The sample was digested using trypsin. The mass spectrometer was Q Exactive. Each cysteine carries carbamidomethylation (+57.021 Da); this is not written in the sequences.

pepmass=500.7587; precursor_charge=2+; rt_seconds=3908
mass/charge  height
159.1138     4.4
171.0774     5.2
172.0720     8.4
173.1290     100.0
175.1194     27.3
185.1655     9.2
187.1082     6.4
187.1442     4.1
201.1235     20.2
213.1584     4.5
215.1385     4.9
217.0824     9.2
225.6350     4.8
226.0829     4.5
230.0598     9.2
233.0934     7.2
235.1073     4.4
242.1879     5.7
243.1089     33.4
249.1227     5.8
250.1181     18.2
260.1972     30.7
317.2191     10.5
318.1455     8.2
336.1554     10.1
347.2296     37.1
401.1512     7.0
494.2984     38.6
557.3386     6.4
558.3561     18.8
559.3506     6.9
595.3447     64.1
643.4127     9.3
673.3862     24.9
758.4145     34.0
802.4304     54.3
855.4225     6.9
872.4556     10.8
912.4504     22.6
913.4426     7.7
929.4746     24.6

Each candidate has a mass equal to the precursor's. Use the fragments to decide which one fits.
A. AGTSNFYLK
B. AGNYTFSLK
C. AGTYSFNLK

AGNYTFSLK, candidate B.

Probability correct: 0.99
Ions assigned: 172.07 = int GN; 173.13 = int SL-CO; 201.12 = int SL; 226.08 = b3-NH3; 235.11 = int FS; 242.19 = y2-H2O; 243.11 = b3; 249.12 = int TF; 260.20 = y2; 318.15 = int TFS-H2O; 336.16 = int TFS; 347.23 = y3; 494.30 = y4; 595.34 = y5; 758.41 = y6; 855.42 = y7-NH3; 872.46 = y7; 912.45 = y8-NH3; 929.47 = y8